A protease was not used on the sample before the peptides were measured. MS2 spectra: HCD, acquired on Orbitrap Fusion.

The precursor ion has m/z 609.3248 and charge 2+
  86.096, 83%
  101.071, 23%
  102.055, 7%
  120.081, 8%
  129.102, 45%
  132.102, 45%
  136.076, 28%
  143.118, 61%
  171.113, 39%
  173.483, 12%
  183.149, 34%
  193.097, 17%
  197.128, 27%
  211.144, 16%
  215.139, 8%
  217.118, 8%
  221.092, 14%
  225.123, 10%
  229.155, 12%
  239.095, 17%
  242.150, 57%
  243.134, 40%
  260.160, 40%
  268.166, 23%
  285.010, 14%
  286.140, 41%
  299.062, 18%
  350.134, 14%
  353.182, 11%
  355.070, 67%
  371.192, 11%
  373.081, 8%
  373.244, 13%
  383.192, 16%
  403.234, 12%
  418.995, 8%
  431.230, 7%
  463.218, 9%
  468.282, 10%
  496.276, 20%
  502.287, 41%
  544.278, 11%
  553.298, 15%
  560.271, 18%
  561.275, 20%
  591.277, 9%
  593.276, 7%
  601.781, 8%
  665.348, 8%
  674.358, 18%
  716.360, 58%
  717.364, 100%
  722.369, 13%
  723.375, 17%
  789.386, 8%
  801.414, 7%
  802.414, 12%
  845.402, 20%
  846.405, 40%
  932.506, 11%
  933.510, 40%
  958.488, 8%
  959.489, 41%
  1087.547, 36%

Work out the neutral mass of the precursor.
1216.635 Da. Working: subtract the proton mass 1.00728 from the m/z, then multiply by 2.

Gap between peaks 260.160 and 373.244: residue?
The difference is 113.084, which corresponds to leucine or isoleucine (L/I), residue mass 113.084.

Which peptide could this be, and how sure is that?
  GLDPLGYEIQL: 0.99

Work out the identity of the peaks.
86.10 (imm L/I) | 101.07 (imm Q) | 102.06 (imm E) | 132.10 (y1) | 136.08 (imm Y) | 143.12 (a2) | 171.11 (b2) | 242.15 (y2-H2O) | 243.13 (y2-NH3) | 260.16 (y2) | 268.17 (int. PLG) | 286.14 (b3) | 350.13 (int. GYE) | 353.18 (int. EIQ-H2O) | 371.19 (int. EIQ) | 373.24 (y3) | 383.19 (b4) | 431.23 (int. PLGY) | 463.22 (int. LGYE) | 468.28 (a5) | 496.28 (b5) | 502.29 (y4) | 553.30 (b6) | 560.27 (int. PLGYE) | 665.35 (y5) | 716.36 (b7) | 722.37 (y6) | 845.40 (b8) | 932.51 (y8) | 958.49 (b9)

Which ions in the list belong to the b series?
b2, b3, b4, b5, b6, b7, b8 and b9.